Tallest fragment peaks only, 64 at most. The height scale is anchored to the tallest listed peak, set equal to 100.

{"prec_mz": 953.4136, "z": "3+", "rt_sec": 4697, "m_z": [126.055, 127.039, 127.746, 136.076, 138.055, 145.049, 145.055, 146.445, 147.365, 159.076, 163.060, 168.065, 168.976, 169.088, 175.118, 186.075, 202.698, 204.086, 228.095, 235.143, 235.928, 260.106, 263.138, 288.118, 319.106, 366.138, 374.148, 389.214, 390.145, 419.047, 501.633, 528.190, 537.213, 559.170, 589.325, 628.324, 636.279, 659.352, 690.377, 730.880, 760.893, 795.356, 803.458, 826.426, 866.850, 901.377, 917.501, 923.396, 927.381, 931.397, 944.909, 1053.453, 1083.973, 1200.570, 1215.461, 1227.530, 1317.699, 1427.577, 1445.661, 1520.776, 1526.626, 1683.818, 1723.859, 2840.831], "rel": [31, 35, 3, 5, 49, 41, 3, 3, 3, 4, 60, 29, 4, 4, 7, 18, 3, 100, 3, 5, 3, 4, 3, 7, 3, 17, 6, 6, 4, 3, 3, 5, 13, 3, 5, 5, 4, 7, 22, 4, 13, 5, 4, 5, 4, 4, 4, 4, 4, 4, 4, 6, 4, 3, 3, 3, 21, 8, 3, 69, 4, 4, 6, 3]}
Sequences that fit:
1) TGEIN(HexNAc2Hex7)ITSIVDR, fairly high
Monoisotopic mass: 2857.2221 Da; Mass error: -1.1 ppm; Cleavages seen: 8 of 11; Observed mass: 2857.219 Da
Ions assigned:
- 175.118: y1+
- 389.214: y3+
- 589.325: y5+
- 690.377: y6+
- 803.458: y7+
- 917.501: y8+
- 159.076: b2+
- 288.118: b3+
- 628.324: b6+
- 138.055: oxonium HexNAc fragment
- 168.065: oxonium HexNAc-2H2O
- 186.075: oxonium HexNAc-H2O
- 204.086: oxonium HexNAc
- 366.138: oxonium HexHexNAc
- 528.190: oxonium Hex2HexNAc
- 659.352: Y0++
- 760.893: Y1++
- 1317.699: Y0+
- 1520.776: Y1+
- 1723.859: Y2+

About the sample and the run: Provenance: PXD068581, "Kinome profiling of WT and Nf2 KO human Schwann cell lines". organism=Homo sapiens. Recorded for this sample: strain: hTERT ipn02.3 2lambda Schwann cell line; material: cultured Schwann cells; genotype: NF2 knockout; clone: NF2 knockout clone 3; medium: DMEM with 10% fetal bovine serum; extract: multiplexed kinase inhibitor bead (MIB) enrichment. Protein cleavage by trypsin. These are HCD spectra acquired on Q Exactive HF.